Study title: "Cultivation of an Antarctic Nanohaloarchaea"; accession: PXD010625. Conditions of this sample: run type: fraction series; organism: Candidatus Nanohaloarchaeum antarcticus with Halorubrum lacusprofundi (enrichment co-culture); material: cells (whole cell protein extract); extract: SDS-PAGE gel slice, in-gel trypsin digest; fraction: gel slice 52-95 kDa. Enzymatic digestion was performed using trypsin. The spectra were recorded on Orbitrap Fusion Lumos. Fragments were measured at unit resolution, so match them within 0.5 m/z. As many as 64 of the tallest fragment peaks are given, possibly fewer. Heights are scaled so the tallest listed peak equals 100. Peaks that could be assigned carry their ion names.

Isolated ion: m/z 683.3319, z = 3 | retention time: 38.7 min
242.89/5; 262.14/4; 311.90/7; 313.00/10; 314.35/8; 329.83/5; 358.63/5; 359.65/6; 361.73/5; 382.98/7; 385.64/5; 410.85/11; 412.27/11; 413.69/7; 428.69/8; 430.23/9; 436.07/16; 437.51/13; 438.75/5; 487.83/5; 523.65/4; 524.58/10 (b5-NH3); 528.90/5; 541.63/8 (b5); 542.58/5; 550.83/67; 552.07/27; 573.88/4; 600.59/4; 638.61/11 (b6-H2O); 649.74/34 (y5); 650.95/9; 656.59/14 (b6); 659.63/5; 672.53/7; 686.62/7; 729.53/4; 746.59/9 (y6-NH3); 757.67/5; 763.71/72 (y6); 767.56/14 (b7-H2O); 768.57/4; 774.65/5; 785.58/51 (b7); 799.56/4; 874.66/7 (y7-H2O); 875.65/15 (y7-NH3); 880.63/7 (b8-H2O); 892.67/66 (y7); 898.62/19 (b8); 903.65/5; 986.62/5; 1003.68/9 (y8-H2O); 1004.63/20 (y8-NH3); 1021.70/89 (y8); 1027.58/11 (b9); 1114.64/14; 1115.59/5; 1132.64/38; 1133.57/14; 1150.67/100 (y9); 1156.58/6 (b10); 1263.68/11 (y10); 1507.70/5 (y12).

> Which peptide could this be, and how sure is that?
EQAVLDEIEEENVDFLR (near certain, 99%)

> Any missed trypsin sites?
No missed cleavages.

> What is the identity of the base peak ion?
The signal at m/z 1150.67 is annotated y9: the last 9 residues (EEENVDFLR), charge 1+.

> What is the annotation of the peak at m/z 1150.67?
The peak at m/z 1150.67 is y9: the last 9 residues (EEENVDFLR), charge 1+.

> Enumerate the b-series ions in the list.
b5, b6, b7, b8, b9 and b10.